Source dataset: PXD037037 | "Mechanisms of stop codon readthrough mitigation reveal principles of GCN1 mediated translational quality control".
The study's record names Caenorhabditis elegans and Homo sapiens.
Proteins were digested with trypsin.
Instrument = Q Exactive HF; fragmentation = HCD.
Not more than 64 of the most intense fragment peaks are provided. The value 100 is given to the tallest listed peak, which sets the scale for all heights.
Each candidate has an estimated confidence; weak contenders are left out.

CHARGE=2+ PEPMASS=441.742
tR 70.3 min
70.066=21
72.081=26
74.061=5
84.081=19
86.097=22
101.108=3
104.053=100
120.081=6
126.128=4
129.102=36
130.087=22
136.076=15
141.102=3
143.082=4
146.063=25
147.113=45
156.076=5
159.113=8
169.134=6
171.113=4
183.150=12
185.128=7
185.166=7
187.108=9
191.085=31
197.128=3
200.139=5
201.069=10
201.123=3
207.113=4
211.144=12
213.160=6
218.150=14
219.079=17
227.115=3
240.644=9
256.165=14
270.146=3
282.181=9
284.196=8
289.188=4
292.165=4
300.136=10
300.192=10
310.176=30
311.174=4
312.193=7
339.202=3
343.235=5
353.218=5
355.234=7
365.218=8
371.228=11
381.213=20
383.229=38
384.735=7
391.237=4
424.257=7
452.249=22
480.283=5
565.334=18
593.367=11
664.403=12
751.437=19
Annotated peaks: 147.113 y1; 310.176 y2; 381.213 y3; 452.249 y4; 565.334 y5; 664.403 y6; 751.437 y7; 219.079 b2; 129.102 y1-18; 130.087 y1-17; 292.165 y2-18; 201.069 b2-18; 300.136 b3-18; 191.085 a2; 143.082 int. AA; 159.113 int. SV-28; 185.128 int. LA; 185.166 int. VL-28; 187.108 int. SV; 213.160 int. VL; 256.165 int. LAA; 282.181 int. SVL-18; 284.196 int. VLA; 300.192 int. SVL; 355.234 int. VLAA; 371.228 int. SVLA; 72.081 imm V; 84.081 imm K-17; 86.097 imm L/I; 101.108 imm K; 104.053 imm M; 136.076 imm Y
Interpretation: MSVLAAYK - 99%
Modifications: none | Share of listed intensity explained: 70% | Backbone bonds with an ion: 7 of 7 | Protein match: NADH dehydrogenase [ubiquinone] 1 alpha subcomplex subunit 6 (nuo-3, O18236) | Residues: 32-39 | Taxon: Caenorhabditis elegans | Residues whose order the peaks leave open: none